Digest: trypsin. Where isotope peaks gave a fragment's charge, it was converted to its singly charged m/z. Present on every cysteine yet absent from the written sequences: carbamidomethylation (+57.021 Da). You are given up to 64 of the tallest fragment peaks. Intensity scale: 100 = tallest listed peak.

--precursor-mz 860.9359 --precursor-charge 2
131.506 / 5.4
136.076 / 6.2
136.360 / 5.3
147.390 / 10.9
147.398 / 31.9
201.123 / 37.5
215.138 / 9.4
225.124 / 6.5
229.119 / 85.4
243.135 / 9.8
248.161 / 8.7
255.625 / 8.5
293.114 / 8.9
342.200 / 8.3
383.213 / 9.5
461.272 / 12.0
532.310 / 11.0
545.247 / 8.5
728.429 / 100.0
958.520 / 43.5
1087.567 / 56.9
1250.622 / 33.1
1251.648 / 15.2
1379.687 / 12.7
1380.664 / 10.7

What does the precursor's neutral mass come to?
Neutral mass: 1719.857 Da; formula: (m/z − 1.00728) × 2.

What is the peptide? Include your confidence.
VEIEYETEPVANVTK
Confidence in the match: 99%
Competing matches: nothing close

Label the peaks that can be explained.
imm. Y = 136.08 | a2 = 201.12 | internal-EI-CO = 215.14 | internal-EI-H2O = 225.12 | b2 = 229.12 | internal-EI = 243.14 | y2 = 248.16 | internal-EY = 293.11 | b3 = 342.20 | y4 = 461.27 | y5 = 532.31 | y7 = 728.43 | y9 = 958.52 | y10 = 1087.57 | y11 = 1250.62 | y12 = 1379.69

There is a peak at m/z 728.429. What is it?
The identity of the m/z 728.429 peak is y7: the last 7 residues (PVANVTK), charge 1+.